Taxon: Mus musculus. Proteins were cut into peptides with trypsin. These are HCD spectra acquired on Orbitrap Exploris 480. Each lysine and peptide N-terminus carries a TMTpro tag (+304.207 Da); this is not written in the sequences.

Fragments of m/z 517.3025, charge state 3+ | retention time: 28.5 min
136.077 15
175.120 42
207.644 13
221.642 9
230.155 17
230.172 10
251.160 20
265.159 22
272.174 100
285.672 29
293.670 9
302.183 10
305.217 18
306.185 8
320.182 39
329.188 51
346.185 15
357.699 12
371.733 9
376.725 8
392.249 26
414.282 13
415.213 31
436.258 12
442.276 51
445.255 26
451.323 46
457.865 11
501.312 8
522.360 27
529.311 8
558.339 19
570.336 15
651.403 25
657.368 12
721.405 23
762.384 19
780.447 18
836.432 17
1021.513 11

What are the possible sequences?
#1 HQSIEEAK (0.99)

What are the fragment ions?
221.64,b1²⁺
285.67,b2²⁺
305.22,tag ion
320.18,b3-H2O²⁺
329.19,b3²⁺
376.73,b4-H2O²⁺
414.28,a1
442.28,b1
451.32,y1
522.36,y2
570.34,b2
651.40,y3
657.37,b3
780.45,y4
Apparently also in the isolation window: SHGQDYLVGNR [z=3] - y1 175.12, y3 346.19, y4 445.26, b2 529.31, y5 558.34, y6 721.41, y7 836.43, y9 1021.51